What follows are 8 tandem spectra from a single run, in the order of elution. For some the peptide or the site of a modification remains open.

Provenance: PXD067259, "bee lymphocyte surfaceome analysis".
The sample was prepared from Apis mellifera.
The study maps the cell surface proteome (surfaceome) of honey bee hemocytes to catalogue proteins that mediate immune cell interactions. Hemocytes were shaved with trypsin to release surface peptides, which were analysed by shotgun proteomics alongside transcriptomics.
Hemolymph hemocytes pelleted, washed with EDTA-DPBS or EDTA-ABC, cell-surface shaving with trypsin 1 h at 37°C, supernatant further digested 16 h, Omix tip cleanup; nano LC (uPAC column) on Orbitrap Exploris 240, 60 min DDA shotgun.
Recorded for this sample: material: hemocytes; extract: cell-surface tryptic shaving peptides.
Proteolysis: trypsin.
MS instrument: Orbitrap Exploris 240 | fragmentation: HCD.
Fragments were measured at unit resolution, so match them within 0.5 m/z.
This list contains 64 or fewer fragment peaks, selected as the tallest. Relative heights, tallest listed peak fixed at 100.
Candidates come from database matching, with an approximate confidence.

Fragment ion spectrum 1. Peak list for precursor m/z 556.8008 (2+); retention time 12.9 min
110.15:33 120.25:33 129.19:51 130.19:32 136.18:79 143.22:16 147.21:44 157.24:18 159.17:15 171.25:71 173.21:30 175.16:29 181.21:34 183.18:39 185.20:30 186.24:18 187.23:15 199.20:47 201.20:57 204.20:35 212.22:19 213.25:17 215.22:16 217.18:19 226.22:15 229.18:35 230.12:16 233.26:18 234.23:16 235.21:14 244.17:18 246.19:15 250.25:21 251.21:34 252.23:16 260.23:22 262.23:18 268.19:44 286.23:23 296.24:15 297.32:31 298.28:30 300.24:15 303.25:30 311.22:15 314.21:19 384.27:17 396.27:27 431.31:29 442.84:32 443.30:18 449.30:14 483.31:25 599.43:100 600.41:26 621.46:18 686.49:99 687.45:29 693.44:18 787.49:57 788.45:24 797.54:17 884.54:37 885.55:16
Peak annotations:
- y1-H2O, 129.19
- y1, 147.21
- a2, 201.20
- y2, 204.20
- b2, 229.18
- y3-NH3, 286.23
- y7++, 300.24
- y3, 303.25
- y5, 431.31
- y10++, 442.84
- y7, 599.43
- y7 iso1, 600.41
- y8, 686.49
- y8 iso1, 687.45
- y9, 787.49
- y9 iso1, 788.45
- y10, 884.54
- y10 iso1, 885.55
Call: IDPTSPAGAVGK 99%
Monoisotopic mass: 1111.5873 Da; Error: -0.3 ppm; Residues whose order the peaks leave open: I1-D2, P6-A7, G8-A9

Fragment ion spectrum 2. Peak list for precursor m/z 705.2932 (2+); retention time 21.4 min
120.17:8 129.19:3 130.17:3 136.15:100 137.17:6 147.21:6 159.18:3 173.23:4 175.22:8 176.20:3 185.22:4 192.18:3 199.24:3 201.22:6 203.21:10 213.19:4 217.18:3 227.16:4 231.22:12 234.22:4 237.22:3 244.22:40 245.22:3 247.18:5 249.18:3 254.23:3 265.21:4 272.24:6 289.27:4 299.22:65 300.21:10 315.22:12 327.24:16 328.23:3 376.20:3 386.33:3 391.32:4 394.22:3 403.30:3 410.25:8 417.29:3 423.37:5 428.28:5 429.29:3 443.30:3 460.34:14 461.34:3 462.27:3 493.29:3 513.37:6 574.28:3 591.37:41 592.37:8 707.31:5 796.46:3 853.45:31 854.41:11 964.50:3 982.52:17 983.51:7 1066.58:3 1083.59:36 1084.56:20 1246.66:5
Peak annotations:
- imm. F, 120.17
- y1, 175.22
- y2-NH3, 272.24
- y2, 289.27
- a2, 299.22
- b2, 327.24
- y3-NH3, 386.33
- y3, 403.30
- b3-H2O, 410.25
- b3, 428.28
- y4-NH3, 443.30
- y4, 460.34
- y4 iso1, 461.34
- y5-NH3, 574.28
- y5, 591.37
- y5 iso1, 592.37
- y7, 853.45
- y7 iso1, 854.41
- y8-H2O, 964.50
- y8, 982.52
- y8 iso1, 983.51
- y9-NH3, 1066.58
- y9, 1083.59
- y9 iso1, 1084.56
- y10, 1246.66
Call: YYTEFDMGNNR 99%
Monoisotopic mass: 1408.5718 Da; Error: +0.1 ppm; Residues whose order the peaks leave open: F5-D6

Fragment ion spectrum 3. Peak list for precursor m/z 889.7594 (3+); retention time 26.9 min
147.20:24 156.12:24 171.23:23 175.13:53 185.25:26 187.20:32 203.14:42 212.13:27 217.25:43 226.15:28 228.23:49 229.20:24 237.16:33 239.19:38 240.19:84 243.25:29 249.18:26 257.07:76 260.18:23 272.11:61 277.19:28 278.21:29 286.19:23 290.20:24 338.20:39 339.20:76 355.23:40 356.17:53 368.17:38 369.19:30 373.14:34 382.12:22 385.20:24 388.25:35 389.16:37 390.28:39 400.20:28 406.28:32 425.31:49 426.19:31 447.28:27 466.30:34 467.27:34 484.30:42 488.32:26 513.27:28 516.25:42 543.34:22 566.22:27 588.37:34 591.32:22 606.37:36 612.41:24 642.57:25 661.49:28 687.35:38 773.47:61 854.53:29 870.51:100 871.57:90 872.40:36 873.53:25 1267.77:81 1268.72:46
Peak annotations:
- y1, 175.13
- b2, 203.14
- b5++, 260.18
- b3-H2O, 272.11
- b3, 290.20
- b4-H2O, 373.14
- y4, 488.32
- y7, 773.47
- y8, 870.51
- y13, 1267.77
- y13 iso1, 1268.72
Call: SDSTQNDLGNSGHSPGAATPGVETVLR 90%
Monoisotopic mass: 2666.2532 Da; Error: +1.2 ppm; Residues whose order the peaks leave open: S1-D2, T4-Q5, N6-S14, P15-T19, G21-E23, T24-L26

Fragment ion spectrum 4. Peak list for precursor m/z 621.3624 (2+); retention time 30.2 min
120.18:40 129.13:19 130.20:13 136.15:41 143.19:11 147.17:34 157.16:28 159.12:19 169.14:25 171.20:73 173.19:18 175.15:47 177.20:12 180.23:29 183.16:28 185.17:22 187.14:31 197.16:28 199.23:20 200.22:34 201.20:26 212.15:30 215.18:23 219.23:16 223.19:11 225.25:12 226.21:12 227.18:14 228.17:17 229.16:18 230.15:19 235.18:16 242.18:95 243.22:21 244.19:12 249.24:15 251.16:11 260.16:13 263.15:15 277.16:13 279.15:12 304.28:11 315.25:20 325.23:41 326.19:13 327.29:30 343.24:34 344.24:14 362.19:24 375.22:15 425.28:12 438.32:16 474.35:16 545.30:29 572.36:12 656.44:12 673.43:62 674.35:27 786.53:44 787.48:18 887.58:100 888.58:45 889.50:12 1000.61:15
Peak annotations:
- a2, 143.19
- y1-H2O, 157.16
- b2, 171.20
- y1, 175.15
- b3, 242.18
- y2, 304.28
- a4, 327.29
- b5-H2O, 438.32
- y4, 474.35
- y5, 545.30
- y6-NH3, 656.44
- y6, 673.43
- y6 iso1, 674.35
- y7, 786.53
- y7 iso1, 787.48
- y8, 887.58
- y8 iso1, 888.58
- y9, 1000.61
Call: LGAITIQAAVER 99%
Monoisotopic mass: 1240.7139 Da; Error: -3.0 ppm; Residues whose order the peaks leave open: L1-G2, A9-V10

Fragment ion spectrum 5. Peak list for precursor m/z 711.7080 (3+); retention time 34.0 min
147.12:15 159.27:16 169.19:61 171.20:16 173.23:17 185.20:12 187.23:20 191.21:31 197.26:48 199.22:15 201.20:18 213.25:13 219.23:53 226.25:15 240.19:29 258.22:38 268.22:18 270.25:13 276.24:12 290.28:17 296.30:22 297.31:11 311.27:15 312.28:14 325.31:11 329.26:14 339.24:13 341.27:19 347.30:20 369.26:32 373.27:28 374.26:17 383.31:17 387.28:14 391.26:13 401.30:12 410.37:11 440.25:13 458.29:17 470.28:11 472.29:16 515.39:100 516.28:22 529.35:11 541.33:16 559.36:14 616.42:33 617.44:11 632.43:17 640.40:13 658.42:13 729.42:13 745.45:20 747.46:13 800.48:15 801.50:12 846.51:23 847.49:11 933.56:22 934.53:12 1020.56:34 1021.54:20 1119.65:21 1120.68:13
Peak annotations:
- y1, 147.12
- a2, 191.21
- b2-H2O, 201.20
- b2, 219.23
- y5++ or y2-H2O, 258.22
- y2, 276.24
- b3, 290.28
- y3-H2O, 329.26
- y3, 347.30
- b4-H2O or y7++, 373.27
- b4, 391.26
- y4-NH3, 401.30
- y5, 515.39
- y5 iso1, 516.28
- b6-H2O, 559.36
- y6, 616.42
- y6 iso1, 617.44
- y13++ or b7-H2O, 658.42
- y15++ or b8-H2O, 729.42
- y7, 745.45
- b8, 747.46
- b9-H2O, 800.48
- y8, 846.51
- y8 iso1, 847.49
- y9, 933.56
- y9 iso1, 934.53
- y10, 1020.56
- y10 iso1, 1021.54
- y11, 1119.65
- y11 iso1, 1120.68
Call: FAATVSVAAPVVSSTETPAAEK 99%
Monoisotopic mass: 2132.1001 Da; Error: +1.0 ppm; Residues whose order the peaks leave open: F1-A2, V5-A8, A9-V11, P18-A19

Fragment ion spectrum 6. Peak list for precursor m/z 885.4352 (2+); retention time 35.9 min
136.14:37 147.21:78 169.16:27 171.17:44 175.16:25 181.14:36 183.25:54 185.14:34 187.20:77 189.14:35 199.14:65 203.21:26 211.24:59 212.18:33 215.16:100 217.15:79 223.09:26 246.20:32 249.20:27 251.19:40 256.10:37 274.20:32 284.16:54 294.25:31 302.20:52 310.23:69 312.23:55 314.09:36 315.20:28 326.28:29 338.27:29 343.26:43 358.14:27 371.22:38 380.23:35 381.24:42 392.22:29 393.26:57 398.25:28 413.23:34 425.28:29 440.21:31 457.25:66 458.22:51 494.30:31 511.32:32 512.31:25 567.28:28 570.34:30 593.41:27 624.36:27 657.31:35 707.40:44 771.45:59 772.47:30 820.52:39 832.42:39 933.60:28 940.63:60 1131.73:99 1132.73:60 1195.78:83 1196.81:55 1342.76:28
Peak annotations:
- imm. Y, 136.14
- y1, 147.21
- a2, 187.20
- b2, 215.16
- a3, 274.20
- b3-H2O, 284.16
- b3, 302.20
- y2, 310.23
- b4-H2O, 413.23
- y3, 457.25
- y4, 570.34
- y5, 657.31
- y6, 771.45
- y6 iso1, 772.47
- y10, 1195.78
- y10 iso1, 1196.81
Call: VDSEGSPTLLNSLM[+15.9949]YK 99%
Monoisotopic mass: 1768.8553 Da; Error: +0.3 ppm; Residues whose order the peaks leave open: V1-D2, E4-S6, P7-L10

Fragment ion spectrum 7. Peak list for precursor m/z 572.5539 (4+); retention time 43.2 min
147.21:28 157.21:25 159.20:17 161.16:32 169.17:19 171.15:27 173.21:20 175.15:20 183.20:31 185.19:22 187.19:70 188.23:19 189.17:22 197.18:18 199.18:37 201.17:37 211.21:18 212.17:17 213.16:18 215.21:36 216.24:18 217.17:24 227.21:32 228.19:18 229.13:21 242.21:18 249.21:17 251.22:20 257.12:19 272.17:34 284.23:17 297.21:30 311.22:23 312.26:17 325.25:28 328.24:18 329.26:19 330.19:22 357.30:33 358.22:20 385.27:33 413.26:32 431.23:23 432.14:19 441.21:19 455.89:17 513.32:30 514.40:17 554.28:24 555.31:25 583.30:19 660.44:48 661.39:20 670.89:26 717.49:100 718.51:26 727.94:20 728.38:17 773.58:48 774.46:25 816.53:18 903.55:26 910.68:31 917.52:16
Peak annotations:
- y1, 147.21
- a2, 161.16
- b2-H2O, 171.15
- b2, 189.17
- y2-H2O, 242.21
- b3-H2O, 272.17
- y3, 357.30
- b4-H2O, 385.27
- y7++, 455.89
- y4, 513.32
- y5, 660.44
- y5 iso1, 661.39
- y11++, 670.89
- y12++, 727.94
- y6, 773.58
- y6 iso1, 774.46
- y7, 910.68
Call: TSTITDLTNSDDLHIFRPLK 90%
Monoisotopic mass: 2286.1856 Da; Error: +0.4 ppm; Residues whose order the peaks leave open: T1-S2, T3-T8, S10-L13, P18-L19

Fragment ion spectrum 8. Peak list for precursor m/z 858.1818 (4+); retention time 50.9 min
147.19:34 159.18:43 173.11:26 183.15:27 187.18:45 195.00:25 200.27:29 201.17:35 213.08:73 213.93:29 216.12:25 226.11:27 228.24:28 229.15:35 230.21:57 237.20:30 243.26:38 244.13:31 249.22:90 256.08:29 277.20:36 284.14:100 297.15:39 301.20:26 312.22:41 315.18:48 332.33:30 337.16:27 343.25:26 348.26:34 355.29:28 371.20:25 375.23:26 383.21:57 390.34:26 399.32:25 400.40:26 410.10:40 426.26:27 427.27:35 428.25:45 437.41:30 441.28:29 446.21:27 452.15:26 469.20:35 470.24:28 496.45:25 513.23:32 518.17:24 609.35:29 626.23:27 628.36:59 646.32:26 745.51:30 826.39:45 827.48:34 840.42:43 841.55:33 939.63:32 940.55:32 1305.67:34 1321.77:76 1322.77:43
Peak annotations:
- y1, 147.19
- a2, 249.22
- b2, 277.20
- y2, 284.14
- b3, 348.26
- y4, 513.23
- y5-NH3, 609.35
- y5, 626.23
- y7, 826.39
- y8, 939.63
- y12, 1321.77
- y12 iso1, 1322.77
Call: YIAENLVENGATM[+15.9949]QMGIGSIPDAVLSLLDNHK 80%; alternatively YIAENLVENGATMQM[+15.9949]GIGSIPDAVLSLLDNHK 10%
The site of the modification is ambiguous.